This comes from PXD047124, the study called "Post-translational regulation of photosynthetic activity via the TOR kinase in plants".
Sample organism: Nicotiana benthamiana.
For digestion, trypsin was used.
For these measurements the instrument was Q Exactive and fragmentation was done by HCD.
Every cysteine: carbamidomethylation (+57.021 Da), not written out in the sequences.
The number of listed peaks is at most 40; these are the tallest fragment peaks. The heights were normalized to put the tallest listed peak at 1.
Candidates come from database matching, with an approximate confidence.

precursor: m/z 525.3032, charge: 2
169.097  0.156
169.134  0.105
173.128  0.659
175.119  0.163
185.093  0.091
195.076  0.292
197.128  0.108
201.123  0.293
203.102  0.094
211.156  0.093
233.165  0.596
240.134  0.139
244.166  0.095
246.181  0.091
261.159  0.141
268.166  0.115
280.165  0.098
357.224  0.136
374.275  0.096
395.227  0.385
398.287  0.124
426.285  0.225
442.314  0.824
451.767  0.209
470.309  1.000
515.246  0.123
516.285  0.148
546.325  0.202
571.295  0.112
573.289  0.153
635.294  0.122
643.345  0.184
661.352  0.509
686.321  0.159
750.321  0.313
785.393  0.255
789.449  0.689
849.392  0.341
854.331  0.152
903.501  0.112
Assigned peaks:
| m/z | ion |
|---|---|
| 246.181 | y2 +VK |
| 374.275 | y3 +K |
| 546.325 | y5 +GD |
| 661.352 | y6 +D |
| 789.449 | y7 +K |
| 395.227 | y7^2 |
| 451.767 | y8^2 +L |
| 261.159 | b2 +FL |
| 903.501 | b8 |
| 643.345 | y6-H2O |
| 233.165 | a2 |
Rank 1: FLKDGDKVK
Confidence in the match: firm
Formula: C48H80N12O14; Calculated mass: 1048.5917 Da; Backbone bonds with an ion: 7 of 8; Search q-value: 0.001; Precursor neutral mass: 1048.592 Da; Residues whose order the peaks leave open: G5-D6